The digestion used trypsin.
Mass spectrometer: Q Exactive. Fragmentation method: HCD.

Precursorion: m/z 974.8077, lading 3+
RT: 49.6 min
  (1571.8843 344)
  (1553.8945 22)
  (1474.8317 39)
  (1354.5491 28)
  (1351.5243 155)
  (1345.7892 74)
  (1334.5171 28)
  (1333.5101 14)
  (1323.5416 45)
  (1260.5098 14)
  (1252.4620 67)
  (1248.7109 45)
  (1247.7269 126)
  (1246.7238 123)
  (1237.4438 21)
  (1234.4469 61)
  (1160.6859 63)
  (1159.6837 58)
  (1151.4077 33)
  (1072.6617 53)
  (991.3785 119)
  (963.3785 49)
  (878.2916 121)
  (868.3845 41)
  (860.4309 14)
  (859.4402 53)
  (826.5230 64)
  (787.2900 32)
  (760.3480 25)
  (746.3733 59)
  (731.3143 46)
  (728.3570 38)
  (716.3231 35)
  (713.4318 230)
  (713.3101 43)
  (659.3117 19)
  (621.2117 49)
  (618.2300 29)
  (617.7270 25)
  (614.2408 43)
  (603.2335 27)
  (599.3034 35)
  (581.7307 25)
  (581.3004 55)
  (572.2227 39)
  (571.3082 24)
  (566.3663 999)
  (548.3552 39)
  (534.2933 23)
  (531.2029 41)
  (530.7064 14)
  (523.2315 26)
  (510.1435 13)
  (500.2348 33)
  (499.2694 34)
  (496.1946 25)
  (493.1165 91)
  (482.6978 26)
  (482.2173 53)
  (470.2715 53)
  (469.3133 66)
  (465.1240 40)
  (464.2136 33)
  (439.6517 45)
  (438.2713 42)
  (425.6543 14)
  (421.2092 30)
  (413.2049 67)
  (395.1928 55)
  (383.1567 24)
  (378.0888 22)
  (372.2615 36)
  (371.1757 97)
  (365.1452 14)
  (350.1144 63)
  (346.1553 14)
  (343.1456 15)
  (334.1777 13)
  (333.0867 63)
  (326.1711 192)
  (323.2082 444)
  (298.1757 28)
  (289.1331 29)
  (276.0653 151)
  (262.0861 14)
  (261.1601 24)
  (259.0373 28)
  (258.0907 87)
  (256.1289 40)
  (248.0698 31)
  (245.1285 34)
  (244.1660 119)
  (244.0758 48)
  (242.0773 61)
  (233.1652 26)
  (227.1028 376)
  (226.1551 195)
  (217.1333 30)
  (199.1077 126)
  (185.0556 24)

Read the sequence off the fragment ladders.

The neutral mass of the precursor (m/z 974.8077, 3+) is 2921.401 Da.

From a start of water plus a proton (19.018), the y ions read from the C-terminal end:
y2 244.1660: +225.1482 = possibly K + P
y3 372.2615: +128.0955 = K
y4 469.3133: +97.0518 = P
y5 566.3663: +97.0530 = P
y6 713.4318: +147.0655 = F
y7 826.5230: +113.0912 = L/I
y9 1072.6617: +246.1387 = possibly F + V
y10 1159.6837: +87.0220 = S
y11 1246.7238: +87.0401 = S
y12 1345.7892: +99.0654 = V
y13 1474.8317: +129.0425 = E
y14 1571.8843: +97.0526 = P
End of the y ladder to MH+: 1350.52 = residues left unassigned

b-ion ladder, read starting at the N-terminus, from a single proton (1.007):
b2 276.0653: +275.0580 = possibly C(+57.02) + D
b3 333.0867: +57.0214 = G
b4 493.1165: +160.0298 = C(+57.02)
b5 621.2117: +128.0952 = K
b7 878.2916: +257.0799 = possibly C(+57.02) + P
b8 991.3785: +113.0869 = L/I
b9 1151.4077: +160.0292 = C(+57.02)
b10 1252.4620: +101.0543 = T
b11 1351.5243: +99.0623 = V

Sequence with mass gaps: [275.0580]GC[Carbamidomethyl]K[257.0799]LC[Carbamidomethyl]TVPEVSS[246.1387]LFPPK[225.1482]. L = Leu or Ile.

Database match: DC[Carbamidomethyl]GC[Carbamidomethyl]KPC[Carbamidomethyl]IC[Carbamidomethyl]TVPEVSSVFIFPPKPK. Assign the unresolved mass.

Gap 275.0580 -> DC[Carbamidomethyl] (275.058)
Gap 257.0799 -> PC[Carbamidomethyl] (257.083)
Gap 246.1387 -> VF (246.137)
Gap 225.1482 -> PK (225.148)
Calculated mass 2921.395 Da; observed 2921.401 Da.

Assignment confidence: 0.99
Annotated peaks: 199.1077 int. PE-CO; 217.1333 int. FP-CO; 226.1551 y2-H2O; 227.1028 int. PE; 233.1652 int. FI-CO; 244.0758 int. C[Carbamidomethyl]T-H2O; 244.1660 y2; 245.1285 int. FP; 248.0698 a2; 258.0907 int. PC[Carbamidomethyl]; 261.1601 int. FI; 262.0861 int. C[Carbamidomethyl]T; 276.0653 b2; 289.1331 int. C[Carbamidomethyl]K; 298.1757 int. TVP; 323.2082 int. PPK; 326.1711 int. VPE; 333.0867 b3; 334.1777 int. SVF; 346.1553 int. GC[Carbamidomethyl]K; 371.1757 int. PC[Carbamidomethyl]I; 372.2615 y3; 378.0888 int. C[Carbamidomethyl]GC[Carbamidomethyl]; 413.2049 int. PEVS; 421.2092 int. SSVF; 439.6517 b7^2+; 465.1240 a4; 469.3133 y4; 493.1165 b4; 496.1946 b8^2+; 499.2694 int. KPC[Carbamidomethyl]I; 500.2348 int. PEVSS; 531.2029 int. PC[Carbamidomethyl]IC[Carbamidomethyl]; 566.3663 y5; 599.3034 int. PEVSSV; 617.7270 b10-H2O^2+; 618.2300 b10-H2O^2+ M+1; 621.2117 b5; 713.4318 y6; 826.5230 y7; 878.2916 b7; 991.3785 b8; 1072.6617 y9; 1151.4077 b9; 1159.6837 y10; 1160.6859 y10 M+1; 1234.4469 b10-H2O; 1246.7238 y11; 1247.7269 y11 M+1; 1252.4620 b10; 1333.5101 b11-H2O; 1345.7892 y12; 1351.5243 b11; 1474.8317 y13; 1571.8843 y14